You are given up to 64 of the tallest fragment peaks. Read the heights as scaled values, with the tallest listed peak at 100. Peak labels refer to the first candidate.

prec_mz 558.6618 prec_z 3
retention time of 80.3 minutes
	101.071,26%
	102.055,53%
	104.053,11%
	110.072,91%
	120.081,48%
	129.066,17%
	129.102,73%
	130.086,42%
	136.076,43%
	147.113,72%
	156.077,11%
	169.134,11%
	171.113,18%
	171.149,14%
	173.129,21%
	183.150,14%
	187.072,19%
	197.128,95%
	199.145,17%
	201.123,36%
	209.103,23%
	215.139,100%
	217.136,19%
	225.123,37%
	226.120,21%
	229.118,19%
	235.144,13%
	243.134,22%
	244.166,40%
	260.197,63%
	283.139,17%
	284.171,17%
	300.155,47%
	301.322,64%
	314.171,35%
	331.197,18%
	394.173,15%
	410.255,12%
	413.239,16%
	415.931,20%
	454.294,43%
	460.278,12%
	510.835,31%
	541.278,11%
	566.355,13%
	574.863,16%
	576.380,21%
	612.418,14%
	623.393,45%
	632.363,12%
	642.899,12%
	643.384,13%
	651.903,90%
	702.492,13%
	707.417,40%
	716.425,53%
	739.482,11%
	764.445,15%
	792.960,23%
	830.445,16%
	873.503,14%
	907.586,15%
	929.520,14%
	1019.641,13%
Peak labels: 101.071 (imm. Q); 102.055 (a1); 110.072 (imm. H); 129.102 (y1-H2O); 130.086 (y1-NH3); 147.113 (y1); 171.113 (int AV); 187.072 (int EG); 209.103 (int AH); 215.139 (a2); 225.123 (b2-H2O); 226.120 (int PQ); 243.134 (b2); 283.139 (int GPQ); 284.171 (y2); 300.155 (int LEG); 454.294 (y8^2); 510.835 (y9^2); 566.355 (y10-NH3^2); 574.863 (y10^2); 623.393 (y11^2); 643.384 (y12-NH3^2); 651.903 (y12^2); 707.417 (y13-H2O^2); 716.425 (y13^2); 764.445 (b14^2); 907.586 (y8)
Hits:
1) ELEGPQIAVRLLAHK (confidence 99%)
Modifications: none | Error: +0.7 ppm | Backbone bonds with an ion: 8 of 14 | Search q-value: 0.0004 | Protein's organism: Mus musculus

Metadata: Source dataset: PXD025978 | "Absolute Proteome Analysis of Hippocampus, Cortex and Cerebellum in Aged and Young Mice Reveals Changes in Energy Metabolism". The origin of the sample is Mus musculus. Sample conditions: strain: C57BL/10J; extract: SDS lysate, MED FASP LysC and trypsin digest. The digesting enzyme was trypsin. Setup: Q Exactive HF, HCD.